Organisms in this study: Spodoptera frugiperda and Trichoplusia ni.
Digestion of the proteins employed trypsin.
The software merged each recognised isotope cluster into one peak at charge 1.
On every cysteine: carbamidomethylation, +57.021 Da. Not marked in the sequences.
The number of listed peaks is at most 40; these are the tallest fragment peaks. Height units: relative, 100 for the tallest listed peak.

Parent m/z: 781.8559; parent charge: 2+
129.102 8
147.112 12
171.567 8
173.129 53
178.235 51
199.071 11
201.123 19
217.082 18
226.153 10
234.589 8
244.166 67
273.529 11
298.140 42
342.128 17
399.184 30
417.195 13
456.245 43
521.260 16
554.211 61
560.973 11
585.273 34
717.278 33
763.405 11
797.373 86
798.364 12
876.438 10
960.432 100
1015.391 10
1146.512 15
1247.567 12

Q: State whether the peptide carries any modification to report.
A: No modifications to list.

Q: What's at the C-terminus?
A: Lysine, K.

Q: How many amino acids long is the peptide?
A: 13 amino acid residues.

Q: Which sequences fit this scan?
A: DTVTWYPDEPDPK (0.99)

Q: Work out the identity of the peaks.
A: 147.112 is y1, 244.166 is y2, 456.245 is y4, 797.373 is y7, 399.184 is y7++, 960.432 is y8, 1146.512 is y9, 1247.567 is y10, 217.082 is b2, 417.195 is b4, 129.102 is y1-H2O, 199.071 is b2-H2O, 298.140 is b3-H2O, 585.273 is b5-H2O, 173.129 is int TV-CO, 201.123 is int TV, 342.128 is int PDE, 554.211 is int PDEPD

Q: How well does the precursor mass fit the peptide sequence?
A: That is an error of +2.3 ppm, since the calculated m/z is 781.8541.

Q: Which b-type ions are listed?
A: b2 and b4.

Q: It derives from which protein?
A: Uncharacterized protein LOC113505716 (LOC113505716, A0A7E5WU11, Trichoplusia ni), residues 6 to 18.